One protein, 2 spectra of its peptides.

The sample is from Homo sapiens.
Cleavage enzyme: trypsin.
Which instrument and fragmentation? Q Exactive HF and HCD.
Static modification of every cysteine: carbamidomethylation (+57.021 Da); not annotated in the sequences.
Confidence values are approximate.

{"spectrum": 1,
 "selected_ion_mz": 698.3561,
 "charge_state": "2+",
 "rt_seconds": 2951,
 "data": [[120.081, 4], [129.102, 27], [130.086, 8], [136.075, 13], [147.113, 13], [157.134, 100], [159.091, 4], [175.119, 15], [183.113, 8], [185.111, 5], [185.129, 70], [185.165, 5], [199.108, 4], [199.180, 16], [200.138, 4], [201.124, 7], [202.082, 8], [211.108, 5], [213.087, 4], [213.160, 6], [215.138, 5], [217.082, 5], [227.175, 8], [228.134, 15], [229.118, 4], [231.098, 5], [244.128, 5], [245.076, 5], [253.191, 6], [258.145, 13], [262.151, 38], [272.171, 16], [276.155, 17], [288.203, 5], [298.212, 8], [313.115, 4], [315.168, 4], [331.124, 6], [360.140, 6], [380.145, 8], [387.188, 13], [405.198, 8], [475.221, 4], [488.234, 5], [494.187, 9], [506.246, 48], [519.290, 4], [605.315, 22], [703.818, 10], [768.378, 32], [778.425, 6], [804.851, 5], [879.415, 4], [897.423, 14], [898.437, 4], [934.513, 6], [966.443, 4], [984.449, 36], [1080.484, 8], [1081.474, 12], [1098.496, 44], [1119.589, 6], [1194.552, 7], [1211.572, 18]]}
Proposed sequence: ALLNSEYVTEEK
Confidence: almost certain, 99%
Competing matches: none close
Explained peaks: 147.113 y1 | 276.155 y2 | 405.198 y3 | 506.246 y4 | 605.315 y5 | 768.378 y6 | 897.423 y7 | 984.449 y8 | 1098.496 y9 | 1211.572 y10 | 185.129 b2 | 298.212 b3 | 129.102 y1-H2O | 130.086 y1-NH3 | 258.145 y2-H2O | 387.188 y3-H2O | 488.234 y4-H2O | 879.415 y7-H2O | 966.443 y8-H2O | 1080.484 y9-H2O | 1081.474 y9-NH3 | 1194.552 y10-NH3 | 157.134 a2 | 183.113 internal-VT-H2O | 199.180 internal-LL-CO | 200.138 internal-LN-CO | 201.124 internal-VT | 202.082 internal-NS | 213.087 internal-TE-H2O | 217.082 internal-SE | 227.175 internal-LL | 228.134 internal-LN | 231.098 internal-TE | 313.115 internal-NSE-H2O | 315.168 internal-LNS | 331.124 internal-NSE | 360.140 internal-TEE | 380.145 internal-SEY | 494.187 internal-NSEY | 136.075 imm(Y)

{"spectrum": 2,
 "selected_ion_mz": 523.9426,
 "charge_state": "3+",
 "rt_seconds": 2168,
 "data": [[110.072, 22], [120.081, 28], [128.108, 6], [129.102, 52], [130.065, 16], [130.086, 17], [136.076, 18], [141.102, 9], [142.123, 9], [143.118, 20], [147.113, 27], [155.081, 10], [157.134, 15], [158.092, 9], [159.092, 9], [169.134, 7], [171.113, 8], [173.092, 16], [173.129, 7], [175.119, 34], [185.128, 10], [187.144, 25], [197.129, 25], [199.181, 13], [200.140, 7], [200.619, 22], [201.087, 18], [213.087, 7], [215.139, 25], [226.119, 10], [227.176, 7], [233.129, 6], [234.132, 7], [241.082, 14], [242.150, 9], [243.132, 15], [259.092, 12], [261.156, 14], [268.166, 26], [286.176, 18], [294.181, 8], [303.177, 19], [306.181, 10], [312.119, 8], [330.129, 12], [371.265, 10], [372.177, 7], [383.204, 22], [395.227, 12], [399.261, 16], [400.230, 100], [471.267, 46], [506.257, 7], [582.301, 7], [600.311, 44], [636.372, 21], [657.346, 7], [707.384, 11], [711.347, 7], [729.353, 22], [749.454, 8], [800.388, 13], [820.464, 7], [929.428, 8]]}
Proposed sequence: LTAIIEEAEEAPGAR
Confidence: almost certain, 99%
Competing matches: none close
Explained peaks: 175.119 y1 | 303.177 y3 | 400.230 y4 | 200.619 y4(2+) | 471.267 y5 | 600.311 y6 | 729.353 y7 | 800.388 y8 | 929.428 y9 | 215.139 b2 | 286.176 b3 | 399.261 b4 | 158.092 y1-NH3 | 383.204 y4-NH3 | 582.301 y6-H2O | 711.347 y7-H2O | 197.129 b2-H2O | 268.166 b3-H2O | 187.144 a2 | 371.265 a4 | 155.081 internal-PG | 157.134 internal-AI-CO | 173.092 internal-TA | 185.128 internal-AI | 199.181 internal-II-CO | 201.087 internal-EA | 226.119 internal-APG | 227.176 internal-II | 241.082 internal-EE-H2O | 243.132 internal-IE | 259.092 internal-EE | 312.119 internal-EEA-H2O | 330.129 internal-EEA | 372.177 internal-IEE

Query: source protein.
Epiplakin (EPPK1, P58107).